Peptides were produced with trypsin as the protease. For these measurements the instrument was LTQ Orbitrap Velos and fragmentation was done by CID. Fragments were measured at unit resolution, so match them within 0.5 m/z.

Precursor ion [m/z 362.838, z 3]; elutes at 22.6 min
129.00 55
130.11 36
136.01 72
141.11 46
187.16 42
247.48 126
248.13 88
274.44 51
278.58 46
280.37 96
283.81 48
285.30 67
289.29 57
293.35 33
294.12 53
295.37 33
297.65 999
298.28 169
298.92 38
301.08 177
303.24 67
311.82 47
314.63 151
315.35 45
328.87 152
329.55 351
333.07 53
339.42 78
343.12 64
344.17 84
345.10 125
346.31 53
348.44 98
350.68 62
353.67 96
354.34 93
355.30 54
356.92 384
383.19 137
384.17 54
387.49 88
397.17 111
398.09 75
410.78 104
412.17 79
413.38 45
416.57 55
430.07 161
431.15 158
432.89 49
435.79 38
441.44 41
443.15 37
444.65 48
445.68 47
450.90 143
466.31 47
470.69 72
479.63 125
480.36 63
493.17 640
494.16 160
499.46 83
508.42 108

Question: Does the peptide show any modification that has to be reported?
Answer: Negative.

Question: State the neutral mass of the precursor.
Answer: By the relation M = (m/z − 1.00728) × 3, M is 1085.492 Da.

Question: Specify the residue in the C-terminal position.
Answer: K = lysine.

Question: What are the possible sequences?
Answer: EHPETSSATK - 0.95

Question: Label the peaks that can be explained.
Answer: y5^2 or b4^2 (247.48), y2 (248.13), y6^2 or b5^2 (297.65), prec-H2O^3 (356.92), y8^2 (410.78), b4 or y5 (493.17)